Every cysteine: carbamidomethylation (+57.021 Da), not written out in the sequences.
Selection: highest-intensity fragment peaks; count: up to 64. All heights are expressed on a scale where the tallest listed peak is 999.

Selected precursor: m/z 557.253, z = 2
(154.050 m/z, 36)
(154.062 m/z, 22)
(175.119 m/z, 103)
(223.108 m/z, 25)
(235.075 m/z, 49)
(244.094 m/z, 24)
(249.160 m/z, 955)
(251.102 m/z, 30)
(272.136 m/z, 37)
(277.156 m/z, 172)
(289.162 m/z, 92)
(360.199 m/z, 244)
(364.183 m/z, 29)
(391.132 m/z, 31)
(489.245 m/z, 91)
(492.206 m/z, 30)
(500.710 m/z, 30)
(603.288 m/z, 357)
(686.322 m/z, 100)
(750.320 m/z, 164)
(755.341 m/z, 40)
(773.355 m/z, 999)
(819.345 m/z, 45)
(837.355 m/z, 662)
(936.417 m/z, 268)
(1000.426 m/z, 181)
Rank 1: IYSM[Oxidation]NEANR, 0.99
Molecular formula: C45H72N14O17S
Intensity explained: 98%
Backbone bonds with an ion: 8 of 8
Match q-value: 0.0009
Observed mass: 1112.491 Da
Order taken from the database: none
Peak assignments: 175.12 = y1 | 289.16 = y2 | 360.20 = y3 | 489.25 = y4 | 603.29 = y5 | 750.32 = y6 | 837.36 = y7 | 1000.43 = y8 | 500.71 = y8²⁺ | 277.16 = b2 | 364.18 = b3 | 272.14 = y2-NH3 | 686.32 = y6-CH4SO | 773.36 = y7-CH4SO | 819.35 = y7-H2O | 936.42 = y8-CH4SO | 492.21 = y8-NH3²⁺ | 249.16 = a2 | 223.11 = int. YS-CO | 235.08 = int. SM[Oxidation] | 244.09 = int. NE | 251.10 = int. YS | 391.13 = int. M[Oxidation]NE

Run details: The digestion used trypsin. For these measurements the instrument was Q Exactive.